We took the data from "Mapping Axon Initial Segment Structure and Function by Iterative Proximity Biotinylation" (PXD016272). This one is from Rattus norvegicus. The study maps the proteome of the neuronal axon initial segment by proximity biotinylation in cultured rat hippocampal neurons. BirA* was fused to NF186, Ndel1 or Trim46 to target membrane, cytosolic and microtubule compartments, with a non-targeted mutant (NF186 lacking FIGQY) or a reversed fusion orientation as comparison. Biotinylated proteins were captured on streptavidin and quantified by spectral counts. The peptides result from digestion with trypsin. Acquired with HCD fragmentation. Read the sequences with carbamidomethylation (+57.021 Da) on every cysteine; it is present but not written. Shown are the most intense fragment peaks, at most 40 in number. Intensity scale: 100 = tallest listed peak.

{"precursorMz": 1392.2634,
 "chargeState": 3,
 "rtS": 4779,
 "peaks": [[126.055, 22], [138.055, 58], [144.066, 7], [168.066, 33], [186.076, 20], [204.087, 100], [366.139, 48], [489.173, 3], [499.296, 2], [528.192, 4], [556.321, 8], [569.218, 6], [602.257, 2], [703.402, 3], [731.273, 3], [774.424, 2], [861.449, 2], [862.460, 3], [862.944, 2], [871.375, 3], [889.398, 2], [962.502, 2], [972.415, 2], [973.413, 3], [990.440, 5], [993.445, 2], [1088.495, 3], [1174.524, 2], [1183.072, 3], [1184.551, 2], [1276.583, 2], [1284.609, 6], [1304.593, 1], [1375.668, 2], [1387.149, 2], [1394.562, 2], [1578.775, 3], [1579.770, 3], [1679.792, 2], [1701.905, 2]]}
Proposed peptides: {"NNMEITWTPMNATSAFGPNLR plus an N-glycan near 1810 Da; its composition is open": "90%"}
What each peak is: 499.296 -> y4, 556.321 -> y5, 703.402 -> y6, 774.424 -> y7, 861.449 -> y8, 962.502 -> y9, 1375.668 -> y13, 489.173 -> b4, 602.257 -> b5, 889.398 -> b7, 990.440 -> b8, 871.375 -> b7-H2O, 972.415 -> b8-H2O, 973.413 -> b8-NH3, 138.055 -> ox HexNAc fragment, 144.066 -> ox HexNAc fragment, 168.066 -> ox HexNAc-2H2O, 186.076 -> ox HexNAc-H2O, 204.087 -> ox HexNAc, 366.139 -> ox HexHexNAc, 528.192 -> ox Hex2HexNAc, 1183.072 -> Y0(2+), 1284.609 -> Y1(2+)